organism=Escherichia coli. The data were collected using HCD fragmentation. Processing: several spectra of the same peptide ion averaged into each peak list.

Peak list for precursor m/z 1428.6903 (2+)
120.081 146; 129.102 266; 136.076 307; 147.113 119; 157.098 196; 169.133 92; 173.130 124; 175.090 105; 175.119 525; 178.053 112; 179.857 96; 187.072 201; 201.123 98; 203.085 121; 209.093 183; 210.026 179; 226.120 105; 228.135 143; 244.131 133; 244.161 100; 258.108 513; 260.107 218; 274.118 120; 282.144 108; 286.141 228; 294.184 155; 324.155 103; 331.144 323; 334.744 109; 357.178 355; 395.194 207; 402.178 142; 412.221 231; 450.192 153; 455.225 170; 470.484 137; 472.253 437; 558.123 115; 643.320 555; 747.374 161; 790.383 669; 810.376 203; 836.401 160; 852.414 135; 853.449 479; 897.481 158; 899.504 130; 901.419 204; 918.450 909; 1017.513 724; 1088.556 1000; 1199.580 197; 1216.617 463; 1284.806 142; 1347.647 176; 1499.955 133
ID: SIYDQFVNRLGEAM(+15.99)QAVQFGNPAER (0.90)
Modifications: oxidation on M14 | Calculated mass: 2855.3661 Da | Bonds covered: 10 of 24
Peak assignments: immonium F (120.081); immonium Y (136.076); a2 (173.130); y1 (175.119); int. GE (187.072); b2 (201.123); int. VQ (228.135); int. GEA (258.108); y4-NH3 (455.225); y4 (472.253); y6 (643.320); b13++ (747.374); y7 (790.383); b7-NH3 (836.401); y8-NH3 (901.419); y8 (918.450); y9 (1017.513); y10 (1088.556); y11-NH3 (1199.580); y11 (1216.617)